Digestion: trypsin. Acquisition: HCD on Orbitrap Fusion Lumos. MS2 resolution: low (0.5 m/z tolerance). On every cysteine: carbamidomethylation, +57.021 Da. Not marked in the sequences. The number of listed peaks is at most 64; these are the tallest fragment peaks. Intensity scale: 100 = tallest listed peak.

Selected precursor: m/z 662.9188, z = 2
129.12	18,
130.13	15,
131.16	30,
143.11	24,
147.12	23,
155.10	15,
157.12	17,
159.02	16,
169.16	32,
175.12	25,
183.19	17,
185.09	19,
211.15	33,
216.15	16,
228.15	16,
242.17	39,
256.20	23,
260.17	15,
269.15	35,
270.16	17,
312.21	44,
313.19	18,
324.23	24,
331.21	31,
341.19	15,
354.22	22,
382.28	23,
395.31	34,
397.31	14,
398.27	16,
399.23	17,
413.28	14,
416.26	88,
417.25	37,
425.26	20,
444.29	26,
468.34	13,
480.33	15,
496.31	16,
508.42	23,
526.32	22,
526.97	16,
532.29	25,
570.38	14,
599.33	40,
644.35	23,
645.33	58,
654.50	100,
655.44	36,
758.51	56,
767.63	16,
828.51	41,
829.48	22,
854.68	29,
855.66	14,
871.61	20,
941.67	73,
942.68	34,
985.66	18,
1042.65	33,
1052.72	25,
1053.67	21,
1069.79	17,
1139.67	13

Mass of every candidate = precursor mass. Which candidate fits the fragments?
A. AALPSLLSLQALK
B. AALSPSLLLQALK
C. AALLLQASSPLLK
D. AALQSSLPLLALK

The answer is D. Matched fragment ions of the b and y series: 6 for A, 7 for B, 7 for C and 11 for D.

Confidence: confident
Marked peaks:
- y1-18, 129.12
- b2, 143.11
- y1, 147.12
- a3, 228.15
- y2-18, 242.17
- b3, 256.20
- y2, 260.17
- y3, 331.21
- y4, 444.29
- y6, 654.50
- y6 isotope, 655.44
- y7, 767.63
- y8, 854.68
- y8 isotope, 855.66
- y9, 941.67
- y9 isotope, 942.68
- y10-17, 1052.72
- y10-17 isotope, 1053.67
- y10, 1069.79